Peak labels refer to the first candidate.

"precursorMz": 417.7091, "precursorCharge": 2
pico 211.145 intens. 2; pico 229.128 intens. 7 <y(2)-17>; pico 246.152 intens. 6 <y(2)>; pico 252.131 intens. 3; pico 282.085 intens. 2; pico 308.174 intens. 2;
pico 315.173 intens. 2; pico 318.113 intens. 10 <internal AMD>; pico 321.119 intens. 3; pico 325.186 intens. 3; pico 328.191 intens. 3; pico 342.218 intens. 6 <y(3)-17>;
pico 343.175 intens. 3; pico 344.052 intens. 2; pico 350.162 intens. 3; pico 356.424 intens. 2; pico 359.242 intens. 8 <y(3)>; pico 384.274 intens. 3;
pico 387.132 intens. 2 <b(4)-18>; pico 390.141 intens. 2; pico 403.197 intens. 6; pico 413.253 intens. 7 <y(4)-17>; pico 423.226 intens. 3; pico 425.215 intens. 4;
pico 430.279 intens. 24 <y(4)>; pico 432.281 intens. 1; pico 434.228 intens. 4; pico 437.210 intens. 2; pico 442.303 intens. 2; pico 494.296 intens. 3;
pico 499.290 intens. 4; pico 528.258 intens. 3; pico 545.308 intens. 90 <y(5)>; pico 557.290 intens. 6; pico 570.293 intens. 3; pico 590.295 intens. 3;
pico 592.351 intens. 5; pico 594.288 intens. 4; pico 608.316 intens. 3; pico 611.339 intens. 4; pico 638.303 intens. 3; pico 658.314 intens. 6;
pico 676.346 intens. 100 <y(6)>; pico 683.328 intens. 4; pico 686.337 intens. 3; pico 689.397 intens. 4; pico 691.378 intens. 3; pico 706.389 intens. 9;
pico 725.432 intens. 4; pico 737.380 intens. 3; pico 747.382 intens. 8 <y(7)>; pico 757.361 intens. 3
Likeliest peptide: SAMDAIAR - confident, 99%
PTMs: none
Calculated mass: 833.4065 Da
Share of listed intensity explained: 66%
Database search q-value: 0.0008
Protein's organism: Flavobacterium johnsoniae
Specificity: one end was not made by the enzyme

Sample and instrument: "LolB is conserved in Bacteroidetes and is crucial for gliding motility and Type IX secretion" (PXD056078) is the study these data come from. organism=Flavobacterium johnsoniae. Digestion: trypsin. Instrument: timsTOF Pro.